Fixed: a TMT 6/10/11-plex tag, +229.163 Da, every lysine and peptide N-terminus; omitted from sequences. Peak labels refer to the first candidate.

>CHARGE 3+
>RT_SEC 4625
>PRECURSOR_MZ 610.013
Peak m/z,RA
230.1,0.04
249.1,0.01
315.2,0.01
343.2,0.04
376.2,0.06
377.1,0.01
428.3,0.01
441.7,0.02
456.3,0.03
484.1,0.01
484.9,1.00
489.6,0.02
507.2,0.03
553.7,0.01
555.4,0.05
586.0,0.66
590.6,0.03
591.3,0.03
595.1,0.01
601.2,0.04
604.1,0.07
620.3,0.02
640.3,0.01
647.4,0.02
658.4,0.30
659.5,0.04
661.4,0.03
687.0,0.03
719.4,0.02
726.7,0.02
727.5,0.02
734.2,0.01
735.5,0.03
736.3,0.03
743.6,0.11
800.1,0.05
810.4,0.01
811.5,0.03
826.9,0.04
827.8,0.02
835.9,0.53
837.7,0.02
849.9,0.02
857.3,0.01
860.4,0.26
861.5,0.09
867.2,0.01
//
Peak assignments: -
Assignment: not identified

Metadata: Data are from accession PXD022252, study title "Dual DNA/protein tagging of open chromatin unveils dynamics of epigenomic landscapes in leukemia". In terms of species, the sample is from Homo sapiens. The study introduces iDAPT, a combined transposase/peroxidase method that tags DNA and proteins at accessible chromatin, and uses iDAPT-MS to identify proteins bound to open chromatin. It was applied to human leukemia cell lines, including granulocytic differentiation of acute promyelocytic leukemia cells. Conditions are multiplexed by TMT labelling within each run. Experimental condition: material: nuclear lysate; extract: streptavidin enrichment of biotin-tagged chromatin proteins. Digestion: trypsin. Mass spectrometer LTQ Orbitrap, fragmentation CID. MS2 resolution: low (0.5 m/z tolerance).